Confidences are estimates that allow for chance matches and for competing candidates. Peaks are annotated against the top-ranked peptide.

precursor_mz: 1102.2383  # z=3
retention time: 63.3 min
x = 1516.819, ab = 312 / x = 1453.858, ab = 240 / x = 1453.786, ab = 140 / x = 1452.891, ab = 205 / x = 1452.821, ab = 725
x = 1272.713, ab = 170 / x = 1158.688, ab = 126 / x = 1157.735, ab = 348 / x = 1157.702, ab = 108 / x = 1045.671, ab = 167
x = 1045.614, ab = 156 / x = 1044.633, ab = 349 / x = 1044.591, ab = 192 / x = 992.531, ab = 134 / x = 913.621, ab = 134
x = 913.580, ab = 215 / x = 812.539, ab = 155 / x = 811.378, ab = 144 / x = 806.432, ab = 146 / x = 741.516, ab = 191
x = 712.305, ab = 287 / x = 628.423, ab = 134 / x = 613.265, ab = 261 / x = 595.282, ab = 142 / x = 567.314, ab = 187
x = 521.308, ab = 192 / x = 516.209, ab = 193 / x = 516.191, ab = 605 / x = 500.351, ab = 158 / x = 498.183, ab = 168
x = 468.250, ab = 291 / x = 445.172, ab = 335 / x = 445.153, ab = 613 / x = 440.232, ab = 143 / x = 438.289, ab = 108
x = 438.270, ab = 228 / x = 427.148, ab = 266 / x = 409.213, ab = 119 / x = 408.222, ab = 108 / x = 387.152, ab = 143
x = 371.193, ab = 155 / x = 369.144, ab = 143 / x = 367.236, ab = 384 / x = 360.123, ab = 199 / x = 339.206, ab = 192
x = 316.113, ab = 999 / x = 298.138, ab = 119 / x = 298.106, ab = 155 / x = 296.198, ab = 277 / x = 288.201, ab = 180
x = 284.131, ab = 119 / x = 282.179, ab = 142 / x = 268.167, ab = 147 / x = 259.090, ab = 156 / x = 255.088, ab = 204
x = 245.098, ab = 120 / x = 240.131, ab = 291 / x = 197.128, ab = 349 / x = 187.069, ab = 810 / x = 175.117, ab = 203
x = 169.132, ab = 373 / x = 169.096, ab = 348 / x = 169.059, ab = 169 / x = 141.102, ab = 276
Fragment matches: 141.102 is internal-AP-CO, 169.059 is b_2-H2O, 169.096 is internal-AP, 169.132 is internal-PV-CO, 175.117 is y_1, 187.069 is b_2, 197.128 is internal-PV, 240.131 is internal-PAA, 259.090 is internal-EE, 282.179 is internal-PAI, 288.201 is y_2, 298.106 is b_3-H2O, 298.138 is internal-EAP, 316.113 is b_3, 360.123 is internal-PM(ox)D, 371.193 is internal-VAAE, 387.152 is internal-GEEA, 408.222 is internal-PAAPA, 427.148 is b_4-H2O, 438.270 is internal-PVVAA, 445.153 is b_4, 498.183 is b_5-H2O, 500.351 is y_4, 516.191 is b_5, 521.308 is internal-PAAPAI, 567.314 is internal-PVVAAE, 628.423 is y_5, 712.305 is b_7, 811.378 is b_8, 812.539 is y_7, 913.580 is y_8, 992.531 is y_18^2+, 1044.633 is y_9, 1157.702 is y_10, 1272.713 is y_11, 1452.821 is y_13-CH4SO, 1516.819 is y_13
Peptide candidates:
* (ac)-SGEEAPVVAAEPAAPAIGEPM(ox)DIMTALQLVLR, probability 99%
Modified residues: acetylation on the N-terminus and oxidation on M21
Error: +6.0 ppm
Bonds covered: 17 of 31
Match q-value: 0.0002
From protein: 40S ribosomal protein S12 (Ahy_B09g094638, A0A444XBV0)
Position in protein: 2-33
Taxon: Arachis hypogaea

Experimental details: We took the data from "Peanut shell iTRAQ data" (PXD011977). This sample is of Arachis hypogaea origin. Experimental condition: run type: fraction series; material: shell; extract: high-pH reversed-phase peptide fraction; itraq channels: mixed treatment conditions. The protein sample was treated with trypsin for digestion. Spectra were acquired on TripleTOF 5600.